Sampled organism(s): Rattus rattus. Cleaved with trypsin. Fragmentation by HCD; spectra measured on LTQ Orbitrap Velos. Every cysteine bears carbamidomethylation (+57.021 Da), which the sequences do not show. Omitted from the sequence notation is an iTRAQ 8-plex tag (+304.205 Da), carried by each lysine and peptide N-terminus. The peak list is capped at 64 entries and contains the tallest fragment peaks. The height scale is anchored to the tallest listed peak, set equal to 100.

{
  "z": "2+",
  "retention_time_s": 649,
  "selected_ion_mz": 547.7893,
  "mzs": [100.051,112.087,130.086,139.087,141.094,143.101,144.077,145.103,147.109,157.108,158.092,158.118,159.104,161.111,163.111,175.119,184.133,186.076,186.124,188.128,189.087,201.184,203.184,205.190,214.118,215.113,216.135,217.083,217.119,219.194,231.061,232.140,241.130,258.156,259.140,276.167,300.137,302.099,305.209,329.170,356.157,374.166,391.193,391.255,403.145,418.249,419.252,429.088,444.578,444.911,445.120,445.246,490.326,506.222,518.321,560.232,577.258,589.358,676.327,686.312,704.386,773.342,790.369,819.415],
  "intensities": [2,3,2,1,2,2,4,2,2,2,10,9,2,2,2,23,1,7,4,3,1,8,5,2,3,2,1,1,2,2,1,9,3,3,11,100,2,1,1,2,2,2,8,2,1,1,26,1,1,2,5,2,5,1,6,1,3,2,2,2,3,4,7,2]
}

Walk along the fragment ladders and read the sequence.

The precursor sits at m/z 547.7893 with charge 2+, so the neutral mass is 1093.564 Da.

Reading the y ions from the C-terminus, with water plus a proton (19.018) as the start:
y1 175.119: +156.101 = R
y2 276.167: +101.048 = T
y3 391.193: +115.026 = D
y4 506.222: +115.029 = D
y5 577.258: +71.036 = A
y6 676.327: +99.069 = V
Taking the last y ion from MH+ leaves 418.24 = N with the terminal +304.21

b series, reading in from the N-terminus, initial value a proton (1.007):
b1 419.252: +418.245 = N with the terminal +304.21
b2 518.321: +99.069 = V
b3 589.358: +71.037 = A
b4 704.386: +115.028 = D
b5 819.415: +115.029 = D
Delta mass, final b ion to full peptide (MH+ minus water): 257.15 = possibly R + T (order not shown)

We match the spectrum to NVADDTR, calculated mass 1093.567 Da.

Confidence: 99%
Labelled peaks:
175.119  y1+
276.167  y2+
391.193  y3+
506.222  y4+
577.258  y5+
676.327  y6+
419.252  b1+
518.321  b2+
589.358  b3+
704.386  b4+
819.415  b5+
157.108  y1-H2O+
158.092  y1-NH3+
258.156  y2-H2O+
259.140  y2-NH3+
374.166  y3-NH3+
560.232  y5-NH3+
391.255  a1+
490.326  a2+
189.087  internal DT-CO
217.083  internal DT
231.061  internal DD
302.099  internal ADD
403.145  internal ADDT
112.087  Imm-R-NH3
305.209  cleaved tag